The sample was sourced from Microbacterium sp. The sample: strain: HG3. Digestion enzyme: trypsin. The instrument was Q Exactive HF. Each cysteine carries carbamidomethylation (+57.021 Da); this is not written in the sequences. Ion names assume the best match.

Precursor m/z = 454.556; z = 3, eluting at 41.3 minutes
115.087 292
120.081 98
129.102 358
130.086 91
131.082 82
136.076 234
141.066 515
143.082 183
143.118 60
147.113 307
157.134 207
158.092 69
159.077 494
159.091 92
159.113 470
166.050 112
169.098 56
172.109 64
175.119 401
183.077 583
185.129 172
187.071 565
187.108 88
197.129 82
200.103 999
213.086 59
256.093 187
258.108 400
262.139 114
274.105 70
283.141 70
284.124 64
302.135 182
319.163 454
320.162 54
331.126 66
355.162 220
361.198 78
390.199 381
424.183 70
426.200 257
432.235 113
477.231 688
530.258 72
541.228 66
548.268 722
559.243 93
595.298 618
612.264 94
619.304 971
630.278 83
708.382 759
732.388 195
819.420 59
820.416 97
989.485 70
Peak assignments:
147.113 y1+ +K
262.139 y2+ +D
319.163 y3+ +G
390.199 y4+ +A
477.231 y5+ +S
548.268 y6+ +A
619.304 y7+ +A
732.388 y8+ +L
989.485 y11+ +DAA
187.071 b2+ +AD
274.105 b3+ +S
559.243 b6+ +VDA
630.278 b7+ +A
129.102 y1-H2O+
130.086 y1-NH3+
302.135 y3-NH3+
530.258 y6-H2O+
256.093 b3-H2O+
355.162 b4-H2O+
541.228 b6-H2O+
612.264 b7-H2O+
159.077 a2+
115.087 internal AA-CO
143.082 internal AA
157.134 internal AL-CO
159.113 internal SV-CO
169.098 internal SV-H2O
185.129 internal AL
187.108 internal SV
258.108 internal DAA
331.126 internal SAGD
Proposed peptide: ADSVDAALAASAGDK
Match probability: 99%
PTMs: none
Calculated mass: 1360.6470 Da
Share of listed intensity explained: 60%
Backbone bonds with an ion: 12 of 14
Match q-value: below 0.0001
Order not fixed by the main ion series: A1-D2, D5-A6